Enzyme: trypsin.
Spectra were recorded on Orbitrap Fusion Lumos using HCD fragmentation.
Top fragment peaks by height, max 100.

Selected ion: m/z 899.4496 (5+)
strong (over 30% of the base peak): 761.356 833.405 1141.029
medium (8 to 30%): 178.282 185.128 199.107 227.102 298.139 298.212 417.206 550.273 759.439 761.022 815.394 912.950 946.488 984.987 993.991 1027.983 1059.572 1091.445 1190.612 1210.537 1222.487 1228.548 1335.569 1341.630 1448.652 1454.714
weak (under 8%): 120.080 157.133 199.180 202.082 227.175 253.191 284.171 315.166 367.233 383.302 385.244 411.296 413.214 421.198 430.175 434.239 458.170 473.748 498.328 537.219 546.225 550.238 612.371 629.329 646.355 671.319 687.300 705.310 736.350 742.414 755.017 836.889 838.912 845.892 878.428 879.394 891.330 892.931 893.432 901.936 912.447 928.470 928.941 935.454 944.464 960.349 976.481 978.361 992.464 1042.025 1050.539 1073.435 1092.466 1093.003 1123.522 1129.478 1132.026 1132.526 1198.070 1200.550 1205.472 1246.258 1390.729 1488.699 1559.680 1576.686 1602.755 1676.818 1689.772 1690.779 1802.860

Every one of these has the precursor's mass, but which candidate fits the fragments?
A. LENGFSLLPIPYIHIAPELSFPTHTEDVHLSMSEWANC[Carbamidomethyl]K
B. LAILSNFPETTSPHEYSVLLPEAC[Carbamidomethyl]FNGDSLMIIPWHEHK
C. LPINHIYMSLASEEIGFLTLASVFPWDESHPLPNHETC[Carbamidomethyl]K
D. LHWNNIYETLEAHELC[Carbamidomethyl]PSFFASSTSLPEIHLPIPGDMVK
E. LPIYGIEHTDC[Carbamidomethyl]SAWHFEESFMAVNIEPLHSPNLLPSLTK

It's B: LAILSNFPETTSPHEYSVLLPEAC[Carbamidomethyl]FNGDSLMIIPWHEHK. Ion types: b and y; matched: 2 for A, 27 for B, 1 for C, 0 for D and 1 for E.

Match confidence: 90%
Matched peaks: 284.171 (y2) | 413.214 (y3) | 550.273 (y4) | 736.350 (y5) | 833.405 (y6) | 417.206 (y6++) | 946.488 (y7) | 473.748 (y7++) | 1059.572 (y8) | 1190.612 (y9) | 1390.729 (y11) | 1676.818 (y14) | 838.912 (y14++) | 912.447 (y15++) | 992.464 (y16++) | 1027.983 (y17++) | 1141.029 (y19++) | 761.022 (y19+++) | 185.128 (b2) | 298.212 (b3) | 411.296 (b4) | 498.328 (b5) | 612.371 (b6) | 759.439 (b7) | 944.464 (b17++) | 993.991 (b18++) | 1050.539 (b19++) | 815.394 (y6-H2O) | 928.470 (y7-H2O) | 1132.026 (y19-H2O++) | 742.414 (b7-NH3) | 935.454 (b17-H2O++) | 984.987 (b18-H2O++) | 1042.025 (b19-NH3++) | 157.133 (a2) | 383.302 (a4) | 199.107 (int(PE-CO)) | 199.180 (int(IL-CO)) | 202.082 (int(SN)) | 227.102 (int(PE)) | 227.175 (int(IL)) | 298.139 (int(PEA)) | 315.166 (int(LSN)) | 385.244 (int(AILS)) | 421.198 (int(PWH)) | 430.175 (int(HEY)) | 458.170 (int(PEAC[Carbamidomethyl])) | 550.238 (int(PWHE)) | 687.300 (int(PWHEH)) | 120.080 (imm(F)) | 761.356 (y19+++ isotope) | 912.950 (y15++ isotope) | 1132.526 (y19-H2O++ isotope)